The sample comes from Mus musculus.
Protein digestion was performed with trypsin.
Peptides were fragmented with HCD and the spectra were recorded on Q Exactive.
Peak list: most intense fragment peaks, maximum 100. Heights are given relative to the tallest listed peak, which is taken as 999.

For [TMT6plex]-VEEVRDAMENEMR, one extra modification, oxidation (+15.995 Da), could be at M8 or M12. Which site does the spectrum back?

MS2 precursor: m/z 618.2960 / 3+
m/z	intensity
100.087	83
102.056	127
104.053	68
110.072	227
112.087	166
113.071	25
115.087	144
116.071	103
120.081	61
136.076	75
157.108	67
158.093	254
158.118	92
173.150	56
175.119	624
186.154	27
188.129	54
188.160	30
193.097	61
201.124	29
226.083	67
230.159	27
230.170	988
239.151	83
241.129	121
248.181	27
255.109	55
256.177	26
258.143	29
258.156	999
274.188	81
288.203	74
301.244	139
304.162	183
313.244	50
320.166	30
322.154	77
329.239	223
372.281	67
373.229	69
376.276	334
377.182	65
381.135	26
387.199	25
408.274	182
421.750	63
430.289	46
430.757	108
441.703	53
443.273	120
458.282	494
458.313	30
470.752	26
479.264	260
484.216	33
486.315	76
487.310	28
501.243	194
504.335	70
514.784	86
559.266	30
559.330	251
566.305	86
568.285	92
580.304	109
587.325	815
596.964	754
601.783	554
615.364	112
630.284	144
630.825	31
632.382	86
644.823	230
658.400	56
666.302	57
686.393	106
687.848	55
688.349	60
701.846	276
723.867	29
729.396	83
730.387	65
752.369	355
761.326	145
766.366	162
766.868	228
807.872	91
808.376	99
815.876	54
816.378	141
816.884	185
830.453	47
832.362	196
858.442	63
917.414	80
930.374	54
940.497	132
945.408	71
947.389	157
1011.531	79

The modified residue is M12: [TMT6plex]-VEEVRDAMENEM[Oxidation]R. b(9)++ at 644.823, b(10)++ at 701.846 and b(11)++ at 766.366 can be matched with the modification on M12, but not with it on M8.

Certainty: almost certain
Fragment matches: 258.156 y(2)-CH4SO, 230.170 tag ion, 587.325 b(3), 596.964 prec-CH4SO+++, 175.119 y(1), 458.282 b(2), 701.846 b(10)++, 479.264 b(6)++, 158.093 y(1)-NH3, 559.330 a(3), 644.823 b(9)++, 766.868 b(11)++ iso1, 329.239 b(1), 832.362 y(7)-CH4SO, 501.243 y(4)-CH4SO, 112.087 R-NH3 immonium, 766.366 b(11)++, 947.389 y(8)-CH4SO, 761.326 y(6)-CH4SO, 630.284 y(5)-CH4SO, 301.244 a(1), 940.497 b(6)-NH3, 102.056 E immonium, 580.304 b(8)++, 686.393 b(4), 514.784 b(7)++, 1011.531 b(7)-NH3, 322.154 y(2), 104.053 M immonium, 157.108 y(1)-H2O, 421.750 b(5)++, 658.400 a(4), 430.289 a(2), 470.752 b(6)-NH3++, 387.199 y(3)-CH4SO